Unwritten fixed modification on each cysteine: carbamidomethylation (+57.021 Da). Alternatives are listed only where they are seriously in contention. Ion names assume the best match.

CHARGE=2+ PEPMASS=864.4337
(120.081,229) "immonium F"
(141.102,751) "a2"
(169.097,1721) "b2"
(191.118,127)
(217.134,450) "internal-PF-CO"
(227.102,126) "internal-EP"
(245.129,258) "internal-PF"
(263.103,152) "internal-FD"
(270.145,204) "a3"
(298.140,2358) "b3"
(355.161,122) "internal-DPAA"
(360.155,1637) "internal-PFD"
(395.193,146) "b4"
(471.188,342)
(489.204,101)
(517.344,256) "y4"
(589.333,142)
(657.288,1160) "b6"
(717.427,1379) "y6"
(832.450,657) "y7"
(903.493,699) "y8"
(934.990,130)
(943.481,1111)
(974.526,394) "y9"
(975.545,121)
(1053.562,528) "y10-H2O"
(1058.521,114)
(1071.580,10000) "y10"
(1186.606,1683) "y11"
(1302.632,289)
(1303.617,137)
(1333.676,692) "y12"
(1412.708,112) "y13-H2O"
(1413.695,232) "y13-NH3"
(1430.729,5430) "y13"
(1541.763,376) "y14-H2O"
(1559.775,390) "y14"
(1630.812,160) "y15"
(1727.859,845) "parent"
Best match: PAEPFDPAADAETLRK - firm
Precursor error: +0.1 ppm
Intensity explained: 93%
Backbone bonds with an ion: 11 of 15
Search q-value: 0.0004
Residues the ladder does not order: A11-E12, T13-K16

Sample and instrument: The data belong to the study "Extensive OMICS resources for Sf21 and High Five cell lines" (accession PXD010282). Species in the dataset: Spodoptera frugiperda and Trichoplusia ni. Sample details: strain: High Five; material: cells; extract: tryptic peptides, high pH reversed-phase prefractionated; method: MaxQuant Andromeda peak list, HCD FTMS. Protease: trypsin. These are deconvoluted peaks, so an ion of higher charge, the precursor included, can appear at its 1+ m/z.